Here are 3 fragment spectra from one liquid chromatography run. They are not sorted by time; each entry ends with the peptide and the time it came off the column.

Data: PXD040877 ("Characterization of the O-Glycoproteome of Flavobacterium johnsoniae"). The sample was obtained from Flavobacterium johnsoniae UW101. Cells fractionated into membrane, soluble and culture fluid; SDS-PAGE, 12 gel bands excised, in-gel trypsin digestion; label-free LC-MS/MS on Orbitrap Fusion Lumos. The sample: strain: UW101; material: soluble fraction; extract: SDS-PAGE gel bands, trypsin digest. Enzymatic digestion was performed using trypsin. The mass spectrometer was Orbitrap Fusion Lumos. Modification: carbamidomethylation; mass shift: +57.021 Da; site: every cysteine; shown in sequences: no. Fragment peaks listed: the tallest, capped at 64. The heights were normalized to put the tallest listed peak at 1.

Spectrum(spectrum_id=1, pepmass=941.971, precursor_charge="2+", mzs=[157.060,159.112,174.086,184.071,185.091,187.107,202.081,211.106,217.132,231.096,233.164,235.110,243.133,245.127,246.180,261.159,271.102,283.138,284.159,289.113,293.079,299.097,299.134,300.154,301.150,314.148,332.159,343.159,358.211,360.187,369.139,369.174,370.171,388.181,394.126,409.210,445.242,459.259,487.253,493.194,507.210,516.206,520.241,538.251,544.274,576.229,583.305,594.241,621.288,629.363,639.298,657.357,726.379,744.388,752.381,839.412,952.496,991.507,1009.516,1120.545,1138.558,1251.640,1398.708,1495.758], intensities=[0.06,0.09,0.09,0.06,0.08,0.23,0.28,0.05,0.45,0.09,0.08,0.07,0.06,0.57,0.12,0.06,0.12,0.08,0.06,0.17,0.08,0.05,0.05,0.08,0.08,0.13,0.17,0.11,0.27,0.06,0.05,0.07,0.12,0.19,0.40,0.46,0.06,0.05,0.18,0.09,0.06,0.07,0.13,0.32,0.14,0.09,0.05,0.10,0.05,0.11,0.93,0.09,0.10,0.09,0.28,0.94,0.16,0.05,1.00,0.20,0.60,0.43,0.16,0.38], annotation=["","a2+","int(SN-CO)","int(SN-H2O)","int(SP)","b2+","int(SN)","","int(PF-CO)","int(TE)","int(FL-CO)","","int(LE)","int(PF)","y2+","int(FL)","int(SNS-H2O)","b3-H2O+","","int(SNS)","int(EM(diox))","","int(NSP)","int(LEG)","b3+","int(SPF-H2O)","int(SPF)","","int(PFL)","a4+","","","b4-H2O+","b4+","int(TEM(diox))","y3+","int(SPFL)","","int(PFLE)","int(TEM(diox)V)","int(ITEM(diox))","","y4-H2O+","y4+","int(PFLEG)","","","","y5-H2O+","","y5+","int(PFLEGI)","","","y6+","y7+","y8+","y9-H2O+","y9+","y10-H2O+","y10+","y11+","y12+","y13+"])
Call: VSNSPFLEGISITEM(diox)VK
Posterior probability: 0.90
tR = 40.7 min

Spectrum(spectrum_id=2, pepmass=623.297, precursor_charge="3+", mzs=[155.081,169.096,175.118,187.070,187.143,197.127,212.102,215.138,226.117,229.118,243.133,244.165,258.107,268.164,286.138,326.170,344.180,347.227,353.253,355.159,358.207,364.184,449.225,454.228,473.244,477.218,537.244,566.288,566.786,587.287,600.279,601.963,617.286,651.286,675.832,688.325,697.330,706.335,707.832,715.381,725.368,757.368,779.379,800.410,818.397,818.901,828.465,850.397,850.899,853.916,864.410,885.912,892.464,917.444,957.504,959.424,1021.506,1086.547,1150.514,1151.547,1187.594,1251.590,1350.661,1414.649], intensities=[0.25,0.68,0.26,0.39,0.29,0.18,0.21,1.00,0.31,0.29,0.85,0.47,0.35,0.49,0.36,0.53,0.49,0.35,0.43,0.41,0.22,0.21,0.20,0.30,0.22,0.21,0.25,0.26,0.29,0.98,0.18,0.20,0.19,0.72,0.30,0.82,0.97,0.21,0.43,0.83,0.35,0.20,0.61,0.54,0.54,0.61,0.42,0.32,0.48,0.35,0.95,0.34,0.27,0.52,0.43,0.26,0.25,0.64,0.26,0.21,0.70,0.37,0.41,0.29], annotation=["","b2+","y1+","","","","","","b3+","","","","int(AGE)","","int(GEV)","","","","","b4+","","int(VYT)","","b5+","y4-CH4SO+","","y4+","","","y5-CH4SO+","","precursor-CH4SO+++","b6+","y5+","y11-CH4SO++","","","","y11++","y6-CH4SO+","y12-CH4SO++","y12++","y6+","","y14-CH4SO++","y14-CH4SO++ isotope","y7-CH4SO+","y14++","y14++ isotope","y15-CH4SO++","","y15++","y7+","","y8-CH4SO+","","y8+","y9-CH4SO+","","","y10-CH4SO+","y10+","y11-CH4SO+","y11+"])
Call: PAGEVYTEEIKNSQM(ox)R
Posterior probability: 0.99
tR = 24.3 min

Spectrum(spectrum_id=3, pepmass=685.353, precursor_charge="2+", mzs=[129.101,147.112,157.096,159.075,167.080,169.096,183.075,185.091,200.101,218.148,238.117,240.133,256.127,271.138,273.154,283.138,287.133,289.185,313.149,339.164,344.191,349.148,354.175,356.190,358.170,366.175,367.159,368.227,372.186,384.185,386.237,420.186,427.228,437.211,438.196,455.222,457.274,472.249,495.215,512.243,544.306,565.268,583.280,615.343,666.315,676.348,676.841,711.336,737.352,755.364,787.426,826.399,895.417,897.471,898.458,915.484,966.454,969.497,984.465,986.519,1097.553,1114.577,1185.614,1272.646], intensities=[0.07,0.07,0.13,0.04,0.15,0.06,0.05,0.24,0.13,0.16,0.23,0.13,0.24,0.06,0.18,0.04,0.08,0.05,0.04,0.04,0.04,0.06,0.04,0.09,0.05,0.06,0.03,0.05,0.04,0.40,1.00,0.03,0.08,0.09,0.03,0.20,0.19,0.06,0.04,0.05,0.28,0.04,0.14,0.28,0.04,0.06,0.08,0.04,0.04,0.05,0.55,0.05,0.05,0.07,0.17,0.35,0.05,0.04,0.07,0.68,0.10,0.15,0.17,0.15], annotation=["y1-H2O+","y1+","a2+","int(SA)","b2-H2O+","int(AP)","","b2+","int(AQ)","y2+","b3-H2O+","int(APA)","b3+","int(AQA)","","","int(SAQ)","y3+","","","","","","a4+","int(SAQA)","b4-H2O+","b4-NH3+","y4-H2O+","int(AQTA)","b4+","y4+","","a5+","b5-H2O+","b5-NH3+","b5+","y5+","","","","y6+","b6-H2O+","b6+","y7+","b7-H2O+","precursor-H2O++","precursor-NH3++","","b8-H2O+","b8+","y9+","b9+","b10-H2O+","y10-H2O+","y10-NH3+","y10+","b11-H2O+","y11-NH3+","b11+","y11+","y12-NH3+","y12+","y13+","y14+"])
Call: PSAQAQTAASAPAAK
Posterior probability: 0.99
tR = 19.6 min